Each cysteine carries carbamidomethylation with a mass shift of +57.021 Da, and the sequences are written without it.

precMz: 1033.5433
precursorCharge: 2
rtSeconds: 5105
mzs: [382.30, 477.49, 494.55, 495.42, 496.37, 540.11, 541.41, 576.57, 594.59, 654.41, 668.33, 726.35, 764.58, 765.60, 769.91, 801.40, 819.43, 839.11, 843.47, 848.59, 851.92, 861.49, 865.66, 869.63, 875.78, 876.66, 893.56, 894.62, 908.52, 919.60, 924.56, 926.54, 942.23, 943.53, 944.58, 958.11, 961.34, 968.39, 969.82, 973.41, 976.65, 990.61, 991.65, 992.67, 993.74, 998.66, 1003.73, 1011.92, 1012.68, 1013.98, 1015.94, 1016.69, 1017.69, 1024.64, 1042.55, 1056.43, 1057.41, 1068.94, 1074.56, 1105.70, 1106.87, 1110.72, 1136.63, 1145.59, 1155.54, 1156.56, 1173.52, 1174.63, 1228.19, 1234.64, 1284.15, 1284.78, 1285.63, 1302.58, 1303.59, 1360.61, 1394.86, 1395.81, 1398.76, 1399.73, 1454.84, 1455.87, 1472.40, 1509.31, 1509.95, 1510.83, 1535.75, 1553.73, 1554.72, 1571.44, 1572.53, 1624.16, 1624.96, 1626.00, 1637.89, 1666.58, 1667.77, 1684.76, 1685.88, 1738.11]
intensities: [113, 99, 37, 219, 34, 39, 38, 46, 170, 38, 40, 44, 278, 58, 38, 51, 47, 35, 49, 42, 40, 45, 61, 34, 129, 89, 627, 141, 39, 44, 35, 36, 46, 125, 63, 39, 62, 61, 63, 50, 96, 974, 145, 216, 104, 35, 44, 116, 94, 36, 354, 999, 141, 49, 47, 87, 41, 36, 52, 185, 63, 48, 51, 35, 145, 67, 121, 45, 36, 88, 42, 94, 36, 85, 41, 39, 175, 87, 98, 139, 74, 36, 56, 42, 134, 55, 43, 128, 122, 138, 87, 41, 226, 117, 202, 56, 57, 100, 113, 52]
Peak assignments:
382.30,y3 +TQK[+6.0201]
495.42,y4 +L
594.59,y5 +V
764.58,y7 +GL
893.56,y8 +E
992.67,y9 +V
1105.70,y10 +L
1234.64,y11 +E
1394.86,y12 +C
1509.95,y13 +D
1624.96,y14 +D
1738.11,y15 +I
869.63,y15(2+)
961.34,b9
1074.56,b10 +L
1173.52,b11 +V
1302.58,b12 +E
1684.76,b16
477.49,y4-H2O
576.57,y5-H2O
654.41,b7-H2O
943.53,b9-H2O
1056.43,b10-H2O
1155.54,b11-H2O
1284.78,b12-H2O
1454.84,b14-H2O
1553.73,b15-H2O
1145.59,a11
1024.64,prec-H2O(2+)
496.37,y4 isotope
765.60,y7 isotope
894.62,y8 isotope
944.58,b9-H2O isotope
993.74,y9 isotope
1057.41,b10-H2O isotope
1106.87,y10 isotope
1156.56,b11-H2O isotope
1174.63,b11 isotope
1285.63,b12-H2O isotope
1303.59,b12 isotope
1395.81,y12 isotope
1455.87,b14-H2O isotope
1510.83,y13 isotope
1554.72,b15-H2O isotope
1626.00,y14 isotope
1685.88,b16 isotope
Leading candidate: LGGTIDDCELVEGLVLTQK[+6.0201] 0.99
Modifications: a heavy SILAC label on K19
Theoretical neutral mass: 2065.0709 Da
Share of listed intensity explained: 48%
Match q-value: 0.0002
Protein match: T-complex protein 1 subunit delta (Cct4, P80315)
Position in protein: 214-232
Species: Mus musculus
Observed mass: 2065.072 Da

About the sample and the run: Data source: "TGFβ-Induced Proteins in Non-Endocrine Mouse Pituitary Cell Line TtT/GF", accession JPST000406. The sample was taken from Mus musculus. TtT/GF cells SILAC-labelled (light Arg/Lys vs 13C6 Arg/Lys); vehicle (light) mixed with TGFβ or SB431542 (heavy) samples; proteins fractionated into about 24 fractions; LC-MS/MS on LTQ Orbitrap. Sample conditions: strain: TtT/GF; material: cultured cells; silac mix: vehicle (light) and TGFβ (heavy); fraction: fraction 1. Peptides were generated by digestion with trypsin. Recorded on LTQ Orbitrap. The fragment scans are low resolution (about ±0.5 m/z).